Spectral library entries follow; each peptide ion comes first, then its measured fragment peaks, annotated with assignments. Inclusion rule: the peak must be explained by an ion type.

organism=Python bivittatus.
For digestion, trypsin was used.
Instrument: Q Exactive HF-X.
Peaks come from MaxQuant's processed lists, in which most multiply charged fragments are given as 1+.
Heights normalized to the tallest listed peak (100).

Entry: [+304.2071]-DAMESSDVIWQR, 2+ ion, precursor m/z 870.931
m/z 158.092, Int. 5 [y1-NH3] | m/z 159.092, Int. 15 [Imm-W] | m/z 175.119, Int. 35 [y1] |
m/z 286.151, Int. 9 [y2-NH3] | m/z 303.178, Int. 7 [y2] | m/z 305.214, Int. 10 [intact tag] |
m/z 420.242, Int. 41 [b1] | m/z 472.230, Int. 14 [y3-NH3] | m/z 489.257, Int. 15 [y3] |
m/z 491.279, Int. 13 [b2] | m/z 602.341, Int. 9 [y4] | m/z 622.319, Int. 15 [b3] |
m/z 701.410, Int. 100 [y5] | m/z 751.362, Int. 20 [b4] | m/z 990.501, Int. 9 [y8] |
m/z 1040.453, Int. 60 [b7] | m/z 1139.522, Int. 35 [b8] | m/z 1250.586, Int. 12 [y10] |
m/z 1252.605, Int. 23 [b9]
Chance of being right: 0.99

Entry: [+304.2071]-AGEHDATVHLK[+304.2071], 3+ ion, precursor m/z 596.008
m/z 110.072, Int. 58 [Imm-H] | m/z 223.155, Int. 8 [int(HL-CO)] | m/z 251.150, Int. 8 [int(HL)] |
m/z 305.214, Int. 6 [intact tag] | m/z 376.252, Int. 6 [b1] | m/z 451.320, Int. 65 [y1] |
m/z 562.316, Int. 23 [b3] | m/z 564.404, Int. 61 [y2] | m/z 671.379, Int. 6 [a4] |
m/z 699.374, Int. 24 [b4] | m/z 701.462, Int. 76 [y3] | m/z 800.531, Int. 12 [y4] |
m/z 814.400, Int. 90 [b5] | m/z 857.443, Int. 5 [a6] | m/z 885.438, Int. 44 [b6] |
m/z 901.578, Int. 6 [y5] | m/z 958.490, Int. 8 [a7] | m/z 968.475, Int. 100 [b7-H2O] |
m/z 972.616, Int. 8 [y6] | m/z 986.485, Int. 36 [b7] | m/z 1067.545, Int. 18 [b8-H2O] |
m/z 1085.555, Int. 20 [b8] | m/z 1087.640, Int. 4 [y7] | m/z 1194.619, Int. 9 [a9] |
m/z 1222.611, Int. 12 [b9] | m/z 1786.009, Int. 16 [precursor]
Chance of being right: 0.99

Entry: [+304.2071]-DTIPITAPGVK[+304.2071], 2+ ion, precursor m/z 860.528
m/z 305.215, Int. 9 [intact tag] | m/z 312.192, Int. 3 [int(TIP)] | m/z 383.229, Int. 3 [int(PITA)] |
m/z 420.242, Int. 25 [b1] | m/z 451.320, Int. 31 [y1] | m/z 493.295, Int. 4 [a2] |
m/z 503.279, Int. 4 [b2-H2O] | m/z 521.289, Int. 44 [b2] | m/z 550.389, Int. 5 [y2] |
m/z 606.378, Int. 24 [a3] | m/z 607.411, Int. 4 [y3] | m/z 616.363, Int. 12 [b3-H2O] |
m/z 634.373, Int. 76 [b3] | m/z 704.463, Int. 100 [y4] | m/z 731.427, Int. 5 [b4] |
m/z 775.500, Int. 18 [y5] | m/z 816.516, Int. 4 [a5] | m/z 844.511, Int. 12 [b5] |
m/z 876.548, Int. 16 [y6] | m/z 927.551, Int. 8 [b6-H2O] | m/z 945.559, Int. 9 [b6] |
m/z 998.584, Int. 8 [b7-H2O] | m/z 1016.596, Int. 12 [b7] | m/z 1068.675, Int. 3 [y8-H2O] |
m/z 1086.685, Int. 45 [y8] | m/z 1720.052, Int. 50 [precursor]
Chance of being right: 0.99

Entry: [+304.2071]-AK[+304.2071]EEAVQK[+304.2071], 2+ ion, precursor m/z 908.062
m/z 305.215, Int. 4 [intact tag] | m/z 376.252, Int. 3 [b1] | m/z 451.320, Int. 6 [y1] |
m/z 562.352, Int. 1 [y2-NH3] | m/z 579.379, Int. 5 [y2] | m/z 678.448, Int. 2 [y3] |
m/z 749.485, Int. 3 [y4] | m/z 808.555, Int. 3 [b2] | m/z 878.527, Int. 2 [y5] |
m/z 899.057, Int. 2 [precursor-H2O 2+] | m/z 937.597, Int. 3 [b3] | m/z 1007.571, Int. 2 [y6] |
m/z 1066.640, Int. 5 [b4] | m/z 1137.677, Int. 6 [b5] | m/z 1236.745, Int. 9 [b6] |
m/z 1364.804, Int. 6 [b7] | m/z 1439.875, Int. 3 [y7] | m/z 1815.116, Int. 100 [precursor]
Chance of being right: 0.99

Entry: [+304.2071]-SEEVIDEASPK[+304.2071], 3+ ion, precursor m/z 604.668
m/z 159.076, Int. 3 [int(AS)] | m/z 201.123, Int. 2 [int(EV-CO)] | m/z 217.082, Int. 6 [int(DE-CO)] |
m/z 229.118, Int. 15 [int(EV)] | m/z 245.077, Int. 22 [int(DE)] | m/z 305.214, Int. 11 [intact tag] |
m/z 316.114, Int. 4 [int(DEA)] | m/z 328.187, Int. 4 [int(VID)] | m/z 358.161, Int. 4 [int(EEV)] |
m/z 392.247, Int. 5 [b1] | m/z 451.320, Int. 37 [y1] | m/z 521.289, Int. 10 [b2] |
m/z 548.373, Int. 100 [y2] | m/z 635.405, Int. 20 [y3] | m/z 650.332, Int. 76 [b3] |
m/z 688.429, Int. 3 [y4-H2O] | m/z 706.442, Int. 5 [y4] | m/z 721.405, Int. 11 [a4] |
m/z 731.390, Int. 4 [b4-H2O] | m/z 749.400, Int. 90 [b4] | m/z 834.486, Int. 3 [a5] |
m/z 862.485, Int. 20 [b5] | m/z 950.512, Int. 2 [y6] | m/z 977.511, Int. 18 [b6] |
m/z 1106.553, Int. 4 [b7]
Chance of being right: 0.99